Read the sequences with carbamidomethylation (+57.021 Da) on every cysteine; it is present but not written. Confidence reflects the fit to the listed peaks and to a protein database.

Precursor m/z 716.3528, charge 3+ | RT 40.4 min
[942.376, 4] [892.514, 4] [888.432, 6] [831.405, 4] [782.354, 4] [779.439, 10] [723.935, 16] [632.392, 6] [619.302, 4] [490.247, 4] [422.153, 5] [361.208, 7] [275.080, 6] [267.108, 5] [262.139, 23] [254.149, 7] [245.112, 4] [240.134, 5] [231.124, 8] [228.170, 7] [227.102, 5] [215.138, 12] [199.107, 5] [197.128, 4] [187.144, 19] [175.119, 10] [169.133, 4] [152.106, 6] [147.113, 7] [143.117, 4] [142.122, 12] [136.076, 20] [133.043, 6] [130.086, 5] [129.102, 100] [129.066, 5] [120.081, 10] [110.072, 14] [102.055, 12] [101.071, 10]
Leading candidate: LTGIKHELQANCYEEVKD, probability 99%
Modifications: only the fixed ones; Molecular formula: C92H147N25O32S; Bonds covered: 9 of 17; Protein match: Cofilin-1 (CFL1, P23528); Residues: 128-145; Organism: Homo sapiens; Precursor neutral mass: 2146.037 Da
Peak assignments: 262.139 is y2, 136.076 is immonium Y, 187.144 is a2, 110.072 is immonium H, 215.138 is b2, 102.055 is immonium E, 779.439 is b7, 101.071 is immonium Q, 254.149 is b3-18, 361.208 is y3, 133.043 is immonium C(cam), 632.392 is b6-18, 422.153 is YEE internal, 490.247 is y4, 619.302 is y5, 245.112 is y2-17, 892.514 is b8, 782.354 is y6, 197.128 is b2-18, 942.376 is y7

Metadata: The biological source of the sample is Homo sapiens. Recorded for this sample: material: peripheral blood mononuclear cells; treatment: inflammatory stimulation plus dexamethasone; extract: cytoplasmic proteins. Fragmentation = HCD.